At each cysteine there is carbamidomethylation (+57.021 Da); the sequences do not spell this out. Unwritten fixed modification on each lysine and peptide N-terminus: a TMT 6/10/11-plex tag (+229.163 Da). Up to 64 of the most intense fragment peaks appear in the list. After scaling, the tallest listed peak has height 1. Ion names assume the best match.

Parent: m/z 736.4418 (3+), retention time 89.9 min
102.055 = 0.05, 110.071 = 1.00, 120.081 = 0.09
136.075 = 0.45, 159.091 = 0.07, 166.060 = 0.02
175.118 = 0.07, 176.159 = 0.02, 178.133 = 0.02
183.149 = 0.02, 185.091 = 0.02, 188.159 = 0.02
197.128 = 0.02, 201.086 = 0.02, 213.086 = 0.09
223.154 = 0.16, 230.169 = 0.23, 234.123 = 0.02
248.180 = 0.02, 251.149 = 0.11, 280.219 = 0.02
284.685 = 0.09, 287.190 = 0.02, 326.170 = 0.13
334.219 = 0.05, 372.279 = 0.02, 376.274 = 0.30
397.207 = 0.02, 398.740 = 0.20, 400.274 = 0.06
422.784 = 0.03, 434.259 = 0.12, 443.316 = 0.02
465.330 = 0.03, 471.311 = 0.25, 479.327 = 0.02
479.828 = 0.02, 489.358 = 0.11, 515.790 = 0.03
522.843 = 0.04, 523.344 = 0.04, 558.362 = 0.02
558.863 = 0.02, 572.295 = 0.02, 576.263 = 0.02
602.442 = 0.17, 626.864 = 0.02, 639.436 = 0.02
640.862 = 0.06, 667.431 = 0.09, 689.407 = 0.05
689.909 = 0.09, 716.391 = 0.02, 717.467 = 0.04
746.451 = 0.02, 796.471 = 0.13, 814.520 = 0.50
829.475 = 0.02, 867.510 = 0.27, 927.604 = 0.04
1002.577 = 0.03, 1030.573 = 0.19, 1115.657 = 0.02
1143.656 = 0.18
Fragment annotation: y1 +K 376.27, y2 +I 489.36, y3 +I 602.44, y4 +D 717.47, y5 +P 814.52, y6 +I 927.60, b1 +G 287.19, b2 +L 400.27, b3 +A 471.31, b5 +PV 667.43, b6 +Q[Deamidated] 796.47, b7 +A 867.51, b8 +Y 1030.57, b9 +L 1143.66, b10^2+ +H 640.86, a2 372.28, a3 443.32, a5 639.44, a8 1002.58, a9 1115.66, internal PD-CO 185.09, internal PV 197.13, internal Q[Deamidated]A 201.09, internal PD 213.09, internal LH-CO 223.15, internal LH 251.15, internal PVQ[Deamidated] 326.17, internal APVQ[Deamidated] 397.21, imm H 110.07, imm Y 136.08, cleaved tag 230.17
Peptide matches:
1. GLAPVQ[Deamidated]AYLHIPDIIK: 99%
Formula: C99[13C]8H173N21[15N]2O26
Monoisotopic mass: 2206.3131 Da
Error: -4.3 ppm
Explained intensity: 77%
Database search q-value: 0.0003
Precursor neutral mass: 2206.304 Da
Residues whose order the peaks leave open: P4-V5

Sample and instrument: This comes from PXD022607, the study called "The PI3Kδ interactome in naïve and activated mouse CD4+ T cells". Derived from Mus musculus. Sample details: material: CD4+ T cell blasts; extract: streptavidin affinity purification; mixed: p110δ-AviTag vs control pull-down, unstimulated vs TCR-stimulated. Peptides were generated by digestion with trypsin. The instrument was Q Exactive Plus, and the fragmentation method was HCD.